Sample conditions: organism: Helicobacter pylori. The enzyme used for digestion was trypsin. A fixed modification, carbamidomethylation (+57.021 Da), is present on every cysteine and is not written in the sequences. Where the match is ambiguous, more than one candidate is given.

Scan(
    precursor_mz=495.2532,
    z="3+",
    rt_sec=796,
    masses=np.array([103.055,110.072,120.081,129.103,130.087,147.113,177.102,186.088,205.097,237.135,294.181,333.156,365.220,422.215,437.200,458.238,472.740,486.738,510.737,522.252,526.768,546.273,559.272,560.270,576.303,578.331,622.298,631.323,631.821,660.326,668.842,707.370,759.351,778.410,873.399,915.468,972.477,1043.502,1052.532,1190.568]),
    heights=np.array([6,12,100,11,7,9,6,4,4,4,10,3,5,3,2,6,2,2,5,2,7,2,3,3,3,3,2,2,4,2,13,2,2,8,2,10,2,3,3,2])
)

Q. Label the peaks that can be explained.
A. {"y1": 147.11, "y2": 294.18, "y3": 365.22, "y5": 578.33, "y6": 707.37, "y7": 778.41, "y8": 915.47, "y8^2+": 458.24, "y9": 1052.53, "y9^2+": 526.77, "y10^2+": 576.30, "y12^2+": 668.84, "b2": 205.10, "b3": 333.16, "b9^2+": 510.74, "b10^2+": 560.27, "b11": 1190.57, "y1-H2O": 129.10, "y1-NH3": 130.09, "y11-H2O^2+": 631.32, "y11-NH3^2+": 631.82, "a2": 177.10, "int. GQ": 186.09, "int. VH": 237.14, "int. GQVH": 422.22, "imm. H": 110.07, "imm. F": 120.08}

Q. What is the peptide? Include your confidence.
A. FGQVHHAENVAFK
Conf.: very strong